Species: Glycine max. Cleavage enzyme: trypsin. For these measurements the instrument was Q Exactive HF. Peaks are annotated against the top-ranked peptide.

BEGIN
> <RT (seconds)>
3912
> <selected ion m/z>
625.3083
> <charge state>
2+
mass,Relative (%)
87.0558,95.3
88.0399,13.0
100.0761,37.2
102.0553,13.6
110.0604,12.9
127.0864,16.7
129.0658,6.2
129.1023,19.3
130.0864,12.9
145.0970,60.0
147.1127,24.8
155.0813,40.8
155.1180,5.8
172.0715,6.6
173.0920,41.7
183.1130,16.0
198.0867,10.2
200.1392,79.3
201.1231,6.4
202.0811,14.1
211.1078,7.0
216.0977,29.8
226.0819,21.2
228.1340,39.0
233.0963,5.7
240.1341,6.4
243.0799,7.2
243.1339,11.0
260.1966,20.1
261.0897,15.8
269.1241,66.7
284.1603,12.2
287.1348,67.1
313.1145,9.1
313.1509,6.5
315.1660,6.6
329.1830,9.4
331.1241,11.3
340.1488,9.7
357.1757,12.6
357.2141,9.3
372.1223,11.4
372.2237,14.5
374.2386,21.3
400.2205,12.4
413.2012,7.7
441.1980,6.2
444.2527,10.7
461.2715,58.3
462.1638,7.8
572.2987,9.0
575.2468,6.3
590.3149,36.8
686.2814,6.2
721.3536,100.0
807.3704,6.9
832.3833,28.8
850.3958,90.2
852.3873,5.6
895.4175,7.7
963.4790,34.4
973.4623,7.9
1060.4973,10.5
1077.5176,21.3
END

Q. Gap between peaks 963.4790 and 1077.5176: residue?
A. The interval measures 114.0386 and matches asparagine (N), residue mass 114.0429.

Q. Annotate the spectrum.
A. [(721.3536, "y6"), (87.0558, "imm(N)"), (850.3958, "y7"), (200.1392, "int(NL-CO)"), (287.1348, "b3"), (269.1241, "b3-H2O"), (145.0970, "a2"), (461.2715, "y4"), (173.0920, "b2"), (155.0813, "b2-H2O"), (228.1340, "int(NL)"), (590.3149, "y5"), (963.4790, "y8"), (216.0977, "int(TN)"), (832.3833, "y7-H2O"), (147.1127, "y1"), (1077.5176, "y9"), (374.2386, "y3"), (260.1966, "y2"), (129.1023, "y1-H2O"), (261.0897, "int(EM)"), (372.2237, "a4"), (202.0811, "int(SN)"), (102.0553, "imm(E)"), (130.0864, "y1-NH3"), (357.1757, "int(NLE)"), (400.2205, "b4"), (331.1241, "int(ESN)"), (243.1339, "int(LE)"), (1060.4973, "y9-NH3"), (198.0867, "int(TN-H2O)"), (329.1830, "int(TNL)"), (357.2141, "y3-NH3"), (313.1145, "int(ESN-H2O)"), (572.2987, "y5-H2O"), (462.1638, "int(MESN)"), (243.0799, "int(EM-H2O)"), (315.1660, "int(SNL)"), (233.0963, "int(EM-CO)")]

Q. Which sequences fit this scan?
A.
1) ATNLEMESNLK, near certain, 99%

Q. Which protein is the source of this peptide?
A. ATP synthase subunit beta, chloroplastic (atpB, Q2PMV0), residues 487 to 497.

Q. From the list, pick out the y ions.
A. y1, y2, y3, y4, y5, y6, y7, y8 and y9.

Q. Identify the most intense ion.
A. The ion at m/z 721.3536 is y6, corresponding to the last 6 residues (MESNLK), charge 1+.

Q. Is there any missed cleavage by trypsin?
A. No missed sites.